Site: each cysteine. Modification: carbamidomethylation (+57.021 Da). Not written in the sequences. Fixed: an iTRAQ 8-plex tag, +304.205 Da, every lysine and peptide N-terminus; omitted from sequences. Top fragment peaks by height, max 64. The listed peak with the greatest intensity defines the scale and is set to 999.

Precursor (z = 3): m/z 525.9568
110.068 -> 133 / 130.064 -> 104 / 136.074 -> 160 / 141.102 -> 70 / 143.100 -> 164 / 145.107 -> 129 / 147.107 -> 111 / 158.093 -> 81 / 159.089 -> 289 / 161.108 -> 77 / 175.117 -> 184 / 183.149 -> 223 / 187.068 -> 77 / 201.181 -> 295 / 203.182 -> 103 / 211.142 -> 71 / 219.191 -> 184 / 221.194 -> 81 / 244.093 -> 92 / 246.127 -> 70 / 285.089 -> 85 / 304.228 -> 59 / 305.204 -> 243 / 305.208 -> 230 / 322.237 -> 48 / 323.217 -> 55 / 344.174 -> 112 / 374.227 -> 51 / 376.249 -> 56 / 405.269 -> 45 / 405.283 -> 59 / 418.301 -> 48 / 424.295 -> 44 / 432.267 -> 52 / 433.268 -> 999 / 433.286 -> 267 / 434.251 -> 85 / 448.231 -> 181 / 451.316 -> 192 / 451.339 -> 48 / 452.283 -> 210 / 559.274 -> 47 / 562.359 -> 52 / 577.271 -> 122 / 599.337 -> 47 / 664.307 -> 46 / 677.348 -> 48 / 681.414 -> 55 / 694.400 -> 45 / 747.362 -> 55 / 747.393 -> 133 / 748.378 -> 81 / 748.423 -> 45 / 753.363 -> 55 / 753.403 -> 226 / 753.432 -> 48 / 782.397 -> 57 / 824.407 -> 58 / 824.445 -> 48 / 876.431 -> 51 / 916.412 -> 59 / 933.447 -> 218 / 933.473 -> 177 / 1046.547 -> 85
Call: QPLGEGLESWR [99%]
Modified residues: only the fixed ones
Chemical formula: C63[13C]7H110N19[15N]O21
Mass error: +8.0 ppm
Observed mass: 1574.849 Da
Identified fragments: 158.093 y1-NH3, 159.089 immonium W, 175.117 y1, 244.093 int(GEG), 344.174 y2-NH3, 405.283 a1, 433.268 b1, 448.231 y3, 577.271 y4, 747.393 y6, 876.431 y7, 916.412 y8-NH3, 933.447 y8, 1046.547 y9

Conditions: The sample derives from Arachis hypogaea. Recorded for this sample: run type: fraction series; material: shell; extract: high-pH reversed-phase peptide fraction; itraq channels: mixed treatment conditions. Peptides were generated by digestion with trypsin. Recorded on TripleTOF 5600.